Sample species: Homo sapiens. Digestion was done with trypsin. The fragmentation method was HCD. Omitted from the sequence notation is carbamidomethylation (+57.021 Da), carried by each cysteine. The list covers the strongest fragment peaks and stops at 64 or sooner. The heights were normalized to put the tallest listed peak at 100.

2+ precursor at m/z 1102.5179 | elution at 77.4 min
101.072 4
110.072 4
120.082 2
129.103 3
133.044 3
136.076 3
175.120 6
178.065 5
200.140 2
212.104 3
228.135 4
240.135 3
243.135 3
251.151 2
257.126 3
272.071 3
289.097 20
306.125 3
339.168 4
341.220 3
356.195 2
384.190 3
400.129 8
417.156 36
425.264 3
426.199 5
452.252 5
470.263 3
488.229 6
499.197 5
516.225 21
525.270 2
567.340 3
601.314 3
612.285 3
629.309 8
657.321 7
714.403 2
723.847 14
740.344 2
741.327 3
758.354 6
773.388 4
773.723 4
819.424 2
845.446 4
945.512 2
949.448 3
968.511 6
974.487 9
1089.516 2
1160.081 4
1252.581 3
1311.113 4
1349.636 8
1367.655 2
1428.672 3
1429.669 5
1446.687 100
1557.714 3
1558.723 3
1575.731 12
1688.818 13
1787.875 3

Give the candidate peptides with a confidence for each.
{"CQQVLEPPYDEMFAAHLR": "99%"}

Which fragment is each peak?
y1 at 175.120; y3 at 425.264; y5 at 567.340; y6 at 714.403; y7 at 845.446; y8 at 974.487; y9 at 1089.516; y10 at 1252.581; y11 at 1349.636; y12 at 1446.687; y12 2+ at 723.847; y13 at 1575.731; y14 at 1688.818; y15 at 1787.875; b2 at 289.097; b3 at 417.156; b4 at 516.225; b5 at 629.309; b6 at 758.354; y12-H2O at 1428.672; y12-NH3 at 1429.669; y13-H2O at 1557.714; b2-NH3 at 272.071; b3-NH3 at 400.129; b4-NH3 at 499.197; b5-NH3 at 612.285; b6-H2O at 740.344; b6-NH3 at 741.327; a1 at 133.044; a4 at 488.229; a5 at 601.314; QV-CO internal at 200.140; QV internal at 228.135; LE internal at 243.135; HL internal at 251.151; QQ internal at 257.126; QVL internal at 341.220; QQV internal at 356.195; QVLE internal at 470.263; imm. Q at 101.072; imm. H at 110.072; imm. F at 120.082; imm. Y at 136.076; y13-H2O iso1 at 1558.723

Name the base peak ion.
The signal at m/z 1446.687 is annotated y12: the last 12 residues (PPYDEMFAAHLR), charge 1+.

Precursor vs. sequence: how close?
Expected m/z 1102.5168; deviation +1.0 ppm.

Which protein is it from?
PCI domain-containing protein 2 (PCID2, Q5JVF3), residues 50 to 67.

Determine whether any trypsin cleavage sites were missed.
There are none.